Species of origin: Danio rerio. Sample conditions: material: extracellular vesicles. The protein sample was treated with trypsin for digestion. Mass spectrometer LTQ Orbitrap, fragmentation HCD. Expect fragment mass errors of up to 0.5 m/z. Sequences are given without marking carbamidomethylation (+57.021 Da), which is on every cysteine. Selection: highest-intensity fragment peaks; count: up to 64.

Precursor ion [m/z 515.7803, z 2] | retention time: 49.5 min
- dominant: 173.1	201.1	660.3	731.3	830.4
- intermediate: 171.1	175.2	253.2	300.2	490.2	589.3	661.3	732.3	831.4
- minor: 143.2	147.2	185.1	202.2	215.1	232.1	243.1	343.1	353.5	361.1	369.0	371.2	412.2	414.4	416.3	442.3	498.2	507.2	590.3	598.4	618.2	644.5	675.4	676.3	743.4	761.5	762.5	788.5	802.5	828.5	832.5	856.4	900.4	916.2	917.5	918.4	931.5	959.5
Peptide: SIVAAVEEGR
Conf.: 99%
Modified residues: none
Calculated monoisotopic mass: 1029.5455 Da
Precursor error: +0.6 ppm
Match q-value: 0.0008
Stretches of unproven order: S1-I2
Marked peaks:
173.1 → a2+
175.2 → y1+
201.1 → b2+
215.1 → y2-NH3+
232.1 → y2+
300.2 → b3+
361.1 → y3+
371.2 → b4+
442.3 → b5+
490.2 → y4+
589.3 → y5+
590.3 → y5+ iso1
660.3 → y6+
661.3 → y6+ iso1
731.3 → y7+
732.3 → y7+ iso1
828.5 → a9+
830.4 → y8+
831.4 → y8+ iso1
856.4 → b9+